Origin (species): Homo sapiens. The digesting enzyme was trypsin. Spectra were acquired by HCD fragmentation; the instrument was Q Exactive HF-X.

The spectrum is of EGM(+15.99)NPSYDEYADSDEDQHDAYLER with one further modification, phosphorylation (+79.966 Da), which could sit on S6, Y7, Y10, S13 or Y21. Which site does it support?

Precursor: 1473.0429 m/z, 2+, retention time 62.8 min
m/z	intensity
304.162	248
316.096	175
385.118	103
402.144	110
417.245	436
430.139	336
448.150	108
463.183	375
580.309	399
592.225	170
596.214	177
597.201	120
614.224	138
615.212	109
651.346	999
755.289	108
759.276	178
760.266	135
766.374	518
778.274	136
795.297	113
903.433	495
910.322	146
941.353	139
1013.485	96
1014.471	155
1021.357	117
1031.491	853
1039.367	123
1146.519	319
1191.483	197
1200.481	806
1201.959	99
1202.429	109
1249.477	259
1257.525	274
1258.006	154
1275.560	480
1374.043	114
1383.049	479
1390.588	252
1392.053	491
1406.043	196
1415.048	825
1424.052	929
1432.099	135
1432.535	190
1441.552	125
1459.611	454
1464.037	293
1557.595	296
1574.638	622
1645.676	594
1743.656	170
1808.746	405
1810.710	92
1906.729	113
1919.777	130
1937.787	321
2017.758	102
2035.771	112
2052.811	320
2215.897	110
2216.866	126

The site is S13, and the peptide is written EGM(+15.99)NPSYDEYADS(+79.97)DEDQHDAYLER. Evidence: b10 at 1202.429, y12 at 1557.595 and y14 at 1743.656. Fits S13. Does not fit Y10. b8 at 910.322, y12 at 1557.595 and y14 at 1743.656 can be matched with the modification on S13, but not with it on Y7. The ions b8 at 910.322, y12 at 1557.595 and y14 at 1743.656 fit S13 and not S6.

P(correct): 99%
Marked peaks: y2 at 304.162; y3 at 417.245; y4 at 580.309; y5 at 651.346; y6 at 766.374; y7 at 903.433; y8 at 1031.491; y9 at 1146.519; y10 at 1275.560; y11 at 1390.588; y12 at 1557.595; y14 at 1743.656; y15 at 1906.729; y16 at 2035.771; y20^2+ at 1249.477; b4 at 448.150; b7 at 795.297; b8 at 910.322; b9 at 1039.367; b10 at 1202.429; y8-H2O at 1013.485; y8-NH3 at 1014.471; y12-H3PO4 at 1459.611; y13-H3PO4 at 1574.638; y14-H3PO4 at 1645.676; y15-H3PO4 at 1808.746; y16-H3PO4 at 1937.787; y16-H2O at 2017.758; y17-H3PO4 at 2052.811; y20-H3PO4^2+ at 1200.481; b3-H2O at 316.096; b4-H2O at 430.139; b6-H2O at 614.224; b6-NH3 at 615.212; b7-NH3 at 778.274; b9-H2O at 1021.357; parent-H3PO4^2+ at 1424.052; parent-H2O^2+ at 1464.037; PSYD internal at 463.183; PSYDE internal at 592.225; PSYDEY internal at 755.289